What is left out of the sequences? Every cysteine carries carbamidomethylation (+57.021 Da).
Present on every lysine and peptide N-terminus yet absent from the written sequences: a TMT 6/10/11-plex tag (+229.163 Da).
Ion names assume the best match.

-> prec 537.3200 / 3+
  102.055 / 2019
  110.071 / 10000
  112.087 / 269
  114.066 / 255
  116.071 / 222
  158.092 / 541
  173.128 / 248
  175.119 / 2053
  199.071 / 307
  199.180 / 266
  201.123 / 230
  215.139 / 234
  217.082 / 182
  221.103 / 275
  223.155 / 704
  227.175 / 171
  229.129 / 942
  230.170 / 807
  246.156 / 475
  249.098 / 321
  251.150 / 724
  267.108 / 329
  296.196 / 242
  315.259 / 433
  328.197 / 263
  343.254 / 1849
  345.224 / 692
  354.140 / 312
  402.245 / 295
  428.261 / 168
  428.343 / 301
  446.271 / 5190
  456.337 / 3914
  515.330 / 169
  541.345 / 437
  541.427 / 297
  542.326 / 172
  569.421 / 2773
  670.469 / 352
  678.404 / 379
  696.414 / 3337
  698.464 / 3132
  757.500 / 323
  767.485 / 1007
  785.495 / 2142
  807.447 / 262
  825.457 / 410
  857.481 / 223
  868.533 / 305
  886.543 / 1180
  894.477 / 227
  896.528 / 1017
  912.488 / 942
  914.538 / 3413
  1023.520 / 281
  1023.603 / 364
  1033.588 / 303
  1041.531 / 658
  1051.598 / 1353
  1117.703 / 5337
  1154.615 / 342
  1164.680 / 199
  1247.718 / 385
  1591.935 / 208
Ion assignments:
102.055 → imm(E)
110.071 → imm(H)
112.087 → imm(R-NH3)
158.092 → y_1-NH3
173.128 → internal TV-CO
175.119 → y_1
199.071 → internal ES-H2O
199.180 → internal LI-CO
201.123 → internal TV
215.139 → internal LT
217.082 → internal ES
223.155 → internal HL-CO
227.175 → internal LI
229.129 → y_2-NH3
230.170 → cleaved tag
246.156 → y_2
249.098 → internal EH-H2O
251.150 → internal HL
267.108 → internal EH
315.259 → a_1
328.197 → y_3-NH3
343.254 → b_1
345.224 → y_3
354.140 → internal SEH
428.261 → y_4-H2O
428.343 → a_2
446.271 → y_4
456.337 → b_2
541.345 → y_5-H2O
541.427 → a_3
542.326 → y_5-NH3
569.421 → b_3
670.469 → a_4
678.404 → y_6-H2O
696.414 → y_6
698.464 → b_4
757.500 → a_5
767.485 → b_5-H2O
785.495 → b_5
807.447 → y_7-H2O
825.457 → y_7
886.543 → a_6
894.477 → y_8-H2O
896.528 → b_6-H2O
912.488 → y_8
914.538 → b_6
1023.520 → y_9-H2O
1023.603 → a_7
1033.588 → b_7-H2O
1041.531 → y_9
1051.598 → b_7
1154.615 → y_10
1164.680 → b_8
1247.718 → b_9-H2O
Best candidate: LLIESEHLTVAR [0.99]
Modifications: only the fixed ones; Monoisotopic mass: 1608.9402 Da; Precursor mass error: -1.3 ppm; Intensity explained: 89%; Cleavages seen: 11 of 11; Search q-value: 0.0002; Organism: Staphylococcus aureus; Order not fixed by the main ion series: none

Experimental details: This sample is of Staphylococcus aureus origin. Recorded for this sample: tmt mix: ticagrelor doses and temperatures (2D thermal proteome profiling). Proteolysis was carried out with trypsin. Spectra from Q Exactive.